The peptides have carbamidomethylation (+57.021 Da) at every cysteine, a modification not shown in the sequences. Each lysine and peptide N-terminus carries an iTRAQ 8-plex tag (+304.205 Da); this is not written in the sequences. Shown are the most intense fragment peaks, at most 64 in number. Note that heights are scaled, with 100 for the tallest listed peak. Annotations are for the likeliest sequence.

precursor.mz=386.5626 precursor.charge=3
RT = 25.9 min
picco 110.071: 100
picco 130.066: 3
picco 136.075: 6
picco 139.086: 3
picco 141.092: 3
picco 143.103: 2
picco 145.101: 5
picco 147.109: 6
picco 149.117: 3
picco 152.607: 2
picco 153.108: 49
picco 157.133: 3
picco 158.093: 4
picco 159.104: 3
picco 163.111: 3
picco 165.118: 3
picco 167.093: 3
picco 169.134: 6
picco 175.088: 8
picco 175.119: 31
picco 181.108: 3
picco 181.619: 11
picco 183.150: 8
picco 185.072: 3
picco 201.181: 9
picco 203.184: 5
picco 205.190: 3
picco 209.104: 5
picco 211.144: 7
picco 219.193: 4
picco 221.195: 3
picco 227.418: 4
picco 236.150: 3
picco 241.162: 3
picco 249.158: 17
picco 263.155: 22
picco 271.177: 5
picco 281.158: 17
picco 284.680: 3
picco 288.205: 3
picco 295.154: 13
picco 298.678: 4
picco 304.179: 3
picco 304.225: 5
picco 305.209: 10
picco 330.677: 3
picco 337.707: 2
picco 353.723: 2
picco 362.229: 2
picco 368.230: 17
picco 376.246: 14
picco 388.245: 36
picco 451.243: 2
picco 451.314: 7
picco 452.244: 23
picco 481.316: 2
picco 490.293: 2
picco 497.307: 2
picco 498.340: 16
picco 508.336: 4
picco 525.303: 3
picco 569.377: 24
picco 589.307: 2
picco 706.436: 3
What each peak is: y1 (175.119); y2 (288.205); y4 (498.340); y5 (569.377); y6 (706.436); y6^2+ (353.723); y6^3+ (236.150); b1 (452.244); b2 (589.307); b2^2+ (295.154); b3^2+ (330.677); y1-NH3 (158.093); y2-NH3 (271.177); y3-NH3 (368.230); y4-NH3 (481.316); y4-NH3^2+ (241.162); int HA-CO (181.108); int IP-CO (183.150); int HA (209.104); int IP (211.144); immonium H (110.071)
Suggested sequence: M[Oxidation]HAIPLR
Certainty: secure
Molecular formula: C44[13C]7H88N15[15N]O12S
Monoisotopic mass: 1156.6694 Da
Mass error: -2.9 ppm
Cleavages seen: 5 of 6
Order taken from the database: I4-P5

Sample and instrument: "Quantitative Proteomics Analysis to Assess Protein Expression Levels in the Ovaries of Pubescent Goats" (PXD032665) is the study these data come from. The sample was sourced from Capra hircus. Sample details: strain: Anhui white goat; material: ovary; itraq mix: prepubertal and pubertal ovaries. Proteins were cut into peptides with trypsin. Source instrument: Q Exactive HF.